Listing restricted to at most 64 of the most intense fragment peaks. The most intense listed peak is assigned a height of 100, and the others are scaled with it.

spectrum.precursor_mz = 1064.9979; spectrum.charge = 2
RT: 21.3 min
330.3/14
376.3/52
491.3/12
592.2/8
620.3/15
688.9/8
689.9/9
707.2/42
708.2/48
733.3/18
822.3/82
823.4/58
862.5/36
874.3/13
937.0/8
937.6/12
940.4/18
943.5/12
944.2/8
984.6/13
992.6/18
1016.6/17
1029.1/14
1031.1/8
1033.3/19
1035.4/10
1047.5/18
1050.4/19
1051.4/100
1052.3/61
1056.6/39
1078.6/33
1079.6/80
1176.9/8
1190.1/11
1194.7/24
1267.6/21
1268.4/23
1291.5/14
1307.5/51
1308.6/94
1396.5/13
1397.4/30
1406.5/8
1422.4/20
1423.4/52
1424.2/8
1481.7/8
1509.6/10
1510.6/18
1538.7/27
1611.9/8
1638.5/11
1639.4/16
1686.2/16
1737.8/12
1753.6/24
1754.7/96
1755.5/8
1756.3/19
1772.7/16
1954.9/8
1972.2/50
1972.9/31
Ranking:
* (tmt)-QSFDDNDSEELEDK(tmt) (almost certain)
Molecular formula: C83[13C]8H139N19[15N]2O37 | Monoisotopic mass: 2127.9850 Da | Mass error: -1.8 ppm | Intensity explained: 39% | Backbone bonds with an ion: 9 of 13 | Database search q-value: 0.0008 | Observed mass: 2127.981 Da
Explained peaks:
m/z 330.3: a1+
m/z 376.3: y1+
m/z 491.3: y2+
m/z 592.2: b3+
m/z 620.3: y3+
m/z 707.2: b4+
m/z 733.3: y4+
m/z 822.3: b5+
m/z 862.5: y5+
m/z 1033.3: b7-H2O+
m/z 1051.4: b7+
m/z 1052.3: b7+ isotope
m/z 1078.6: y7+
m/z 1267.6: b9+
m/z 1307.5: y9+
m/z 1396.5: b10+
m/z 1422.4: y10+
m/z 1481.7: a11+
m/z 1509.6: b11+
m/z 1638.5: b12+
m/z 1753.6: b13+

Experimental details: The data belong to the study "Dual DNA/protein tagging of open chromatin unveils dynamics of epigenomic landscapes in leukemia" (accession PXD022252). Sample: Homo sapiens. Sample details: material: nuclear lysate; extract: streptavidin enrichment of biotin-tagged chromatin proteins. Proteolytic enzyme: trypsin. The fragmentation method was CID, and the measurements were made on LTQ Orbitrap. The fragment scans are low resolution (about ±0.5 m/z).